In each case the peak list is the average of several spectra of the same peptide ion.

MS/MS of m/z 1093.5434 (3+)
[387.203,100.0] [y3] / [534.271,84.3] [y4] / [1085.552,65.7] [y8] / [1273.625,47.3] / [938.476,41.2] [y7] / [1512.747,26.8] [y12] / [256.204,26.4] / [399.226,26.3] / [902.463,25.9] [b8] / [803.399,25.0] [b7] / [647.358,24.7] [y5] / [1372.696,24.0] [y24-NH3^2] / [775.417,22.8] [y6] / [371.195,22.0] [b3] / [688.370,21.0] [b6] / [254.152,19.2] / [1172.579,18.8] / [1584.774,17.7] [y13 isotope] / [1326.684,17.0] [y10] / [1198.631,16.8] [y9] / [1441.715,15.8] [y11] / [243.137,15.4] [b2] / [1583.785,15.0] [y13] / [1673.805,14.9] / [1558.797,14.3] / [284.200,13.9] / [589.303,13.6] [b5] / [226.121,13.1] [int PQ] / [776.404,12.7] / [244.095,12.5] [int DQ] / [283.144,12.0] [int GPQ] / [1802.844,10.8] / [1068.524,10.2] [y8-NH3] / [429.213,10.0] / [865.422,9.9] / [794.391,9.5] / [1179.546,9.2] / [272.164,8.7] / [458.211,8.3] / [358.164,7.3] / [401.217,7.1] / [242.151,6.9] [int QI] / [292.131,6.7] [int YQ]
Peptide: LEQFAVDVPDIGPQWAADQIFYQIFPDR [99%]
PTMs: none
Formula: C154H220N36O44
Protein match: Maltodextrin glucosidase (malZ, P21517)
Species: Escherichia coli
Order not fixed by the main ion series: L1-E2, F4-A5, P9-W15, P26-R28

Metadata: Biological source: Escherichia coli. MS/MS fragmentation: HCD.